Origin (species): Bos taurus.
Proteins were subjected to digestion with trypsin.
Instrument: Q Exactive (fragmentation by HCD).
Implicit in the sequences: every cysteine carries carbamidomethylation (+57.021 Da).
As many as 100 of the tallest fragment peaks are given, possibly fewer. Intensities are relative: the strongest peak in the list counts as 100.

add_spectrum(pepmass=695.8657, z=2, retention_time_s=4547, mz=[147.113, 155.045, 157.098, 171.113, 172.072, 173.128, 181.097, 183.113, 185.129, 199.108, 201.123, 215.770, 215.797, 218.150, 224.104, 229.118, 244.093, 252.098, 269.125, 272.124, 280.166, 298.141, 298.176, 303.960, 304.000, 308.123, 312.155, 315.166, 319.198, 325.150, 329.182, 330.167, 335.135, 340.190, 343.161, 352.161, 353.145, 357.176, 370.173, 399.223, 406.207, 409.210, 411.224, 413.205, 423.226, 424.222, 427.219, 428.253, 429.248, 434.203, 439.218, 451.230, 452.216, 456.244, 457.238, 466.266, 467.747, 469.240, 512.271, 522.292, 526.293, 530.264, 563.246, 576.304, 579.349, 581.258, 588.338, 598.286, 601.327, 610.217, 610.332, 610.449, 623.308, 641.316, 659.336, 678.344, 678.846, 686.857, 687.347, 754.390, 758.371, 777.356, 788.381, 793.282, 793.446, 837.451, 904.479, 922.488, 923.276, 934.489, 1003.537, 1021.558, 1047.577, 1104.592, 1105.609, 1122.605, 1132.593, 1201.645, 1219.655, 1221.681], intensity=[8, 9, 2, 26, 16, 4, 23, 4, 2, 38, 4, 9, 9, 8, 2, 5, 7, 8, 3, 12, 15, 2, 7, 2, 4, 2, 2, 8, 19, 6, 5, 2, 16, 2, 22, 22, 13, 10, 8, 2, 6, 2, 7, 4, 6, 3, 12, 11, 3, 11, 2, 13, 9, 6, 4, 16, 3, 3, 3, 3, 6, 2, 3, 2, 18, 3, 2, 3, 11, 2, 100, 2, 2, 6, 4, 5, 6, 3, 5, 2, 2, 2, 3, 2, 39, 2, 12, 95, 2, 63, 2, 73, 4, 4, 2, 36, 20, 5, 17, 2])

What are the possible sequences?
GNPTVEVDLFTAK, 99%

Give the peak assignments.
147.11: y1+, 218.15: y2+, 319.20: y3+, 466.27: y4+, 579.35: y5+, 793.45: y7+, 922.49: y8+, 1021.56: y9+, 1122.61: y10+, 1219.66: y11+, 610.33: y11++, 172.07: b2+, 269.13: b3+, 370.17: b4+, 469.24: b5+, 598.29: b6+, 201.12: y2-NH3+, 904.48: y8-H2O+, 1003.54: y9-H2O+, 1104.59: y10-H2O+, 1201.65: y11-H2O+, 601.33: y11-H2O++, 155.05: b2-NH3+, 252.10: b3-NH3+, 352.16: b4-H2O+, 353.15: b4-NH3+, 451.23: b5-H2O+, 452.22: b5-NH3+, 581.26: b6-NH3+, 686.86: prec-H2O++, 687.35: prec-NH3++, 171.11: int(PT-CO), 181.10: int(PT-H2O), 199.11: int(PT), 229.12: int(VE), 280.17: int(PTV-H2O), 298.18: int(PTV), 312.16: int(TVE-H2O), 330.17: int(TVE), 427.22: int(PTVE), 641.32: int(PTVEVD)